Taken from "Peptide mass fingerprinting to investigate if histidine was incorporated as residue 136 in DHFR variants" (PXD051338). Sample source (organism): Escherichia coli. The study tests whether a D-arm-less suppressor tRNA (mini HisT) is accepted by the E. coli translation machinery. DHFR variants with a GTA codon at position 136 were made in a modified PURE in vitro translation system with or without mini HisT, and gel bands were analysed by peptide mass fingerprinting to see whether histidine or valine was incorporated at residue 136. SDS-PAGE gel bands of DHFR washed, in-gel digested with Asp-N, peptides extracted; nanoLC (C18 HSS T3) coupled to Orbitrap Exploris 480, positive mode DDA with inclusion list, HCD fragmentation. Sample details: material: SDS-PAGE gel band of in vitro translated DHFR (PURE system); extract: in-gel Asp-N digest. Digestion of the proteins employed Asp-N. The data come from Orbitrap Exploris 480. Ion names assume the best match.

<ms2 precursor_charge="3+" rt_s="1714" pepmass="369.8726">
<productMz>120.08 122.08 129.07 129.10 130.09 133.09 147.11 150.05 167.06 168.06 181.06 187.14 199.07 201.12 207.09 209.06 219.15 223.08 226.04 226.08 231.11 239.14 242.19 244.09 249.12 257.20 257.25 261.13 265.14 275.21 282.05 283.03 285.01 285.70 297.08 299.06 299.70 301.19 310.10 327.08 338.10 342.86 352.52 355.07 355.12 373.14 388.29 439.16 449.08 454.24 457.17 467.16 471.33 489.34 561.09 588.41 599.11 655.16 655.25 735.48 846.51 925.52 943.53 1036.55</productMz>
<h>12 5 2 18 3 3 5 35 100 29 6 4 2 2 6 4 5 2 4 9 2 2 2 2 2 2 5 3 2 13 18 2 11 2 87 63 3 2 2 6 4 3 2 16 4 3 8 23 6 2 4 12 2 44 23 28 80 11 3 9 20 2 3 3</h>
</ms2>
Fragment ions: {"y1": 147.11, "y2": 275.21, "y3": 388.29, "y4": 489.34, "y5": 588.41, "y6": 735.48, "b2": 244.09, "b3": 373.14, "y1-18": 129.10, "y1-17": 130.09, "y2-18": 257.20, "y4-18": 471.33, "y5-18(2+)": 285.70, "y7-18": 846.51, "b2-18": 226.08, "b3-18": 355.12, "F immonium": 120.08}
Top candidate: ENEFVTIKK
Match confidence: favoured
Other candidates: ENEFVTLKK - outside chance
These differ only by I and L, which have the same mass.
Measured neutral mass: 1106.596 Da